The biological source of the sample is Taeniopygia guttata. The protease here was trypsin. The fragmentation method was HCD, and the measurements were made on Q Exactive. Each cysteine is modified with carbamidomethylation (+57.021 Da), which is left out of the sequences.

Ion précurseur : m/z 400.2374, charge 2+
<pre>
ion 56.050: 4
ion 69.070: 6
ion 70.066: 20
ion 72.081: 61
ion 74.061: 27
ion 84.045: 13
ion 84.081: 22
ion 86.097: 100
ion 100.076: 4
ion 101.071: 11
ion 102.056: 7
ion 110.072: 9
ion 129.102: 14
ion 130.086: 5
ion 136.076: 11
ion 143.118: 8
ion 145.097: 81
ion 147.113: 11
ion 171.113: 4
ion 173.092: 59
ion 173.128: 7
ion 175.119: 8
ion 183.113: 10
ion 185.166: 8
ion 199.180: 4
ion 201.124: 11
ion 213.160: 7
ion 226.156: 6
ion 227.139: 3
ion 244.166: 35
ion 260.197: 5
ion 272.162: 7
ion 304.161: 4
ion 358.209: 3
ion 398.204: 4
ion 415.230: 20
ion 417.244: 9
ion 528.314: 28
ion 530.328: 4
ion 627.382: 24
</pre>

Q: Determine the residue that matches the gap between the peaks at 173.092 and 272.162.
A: Observed difference: 99.070. Matching residue: valine (V). Residue mass: 99.068.

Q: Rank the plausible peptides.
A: TAVLGNPK (99%)

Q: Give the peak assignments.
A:
147.113 y1
244.166 y2
358.209 y3
415.230 y4
528.314 y5
627.382 y6
173.092 b2
272.162 b3
129.102 y1-H2O
130.086 y1-NH3
226.156 y2-H2O
227.139 y2-NH3
398.204 y4-NH3
74.061 a1
145.097 a2
143.118 AV-CO internal
171.113 AV internal
185.166 VL-CO internal
213.160 VL internal
70.066 imm(P)
72.081 imm(V)
84.081 imm(K-NH3)
86.097 imm(L/I)

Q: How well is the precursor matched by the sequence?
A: Calc. m/z 400.2373, error +0.4 ppm.

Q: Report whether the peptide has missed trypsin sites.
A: No, none.

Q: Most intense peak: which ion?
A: m/z 86.097 is imm(L/I): the immonium ion of leucine or isoleucine.

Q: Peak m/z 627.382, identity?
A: m/z 627.382 corresponds to y6, i.e. the last 6 residues (VLGNPK), charge 1+.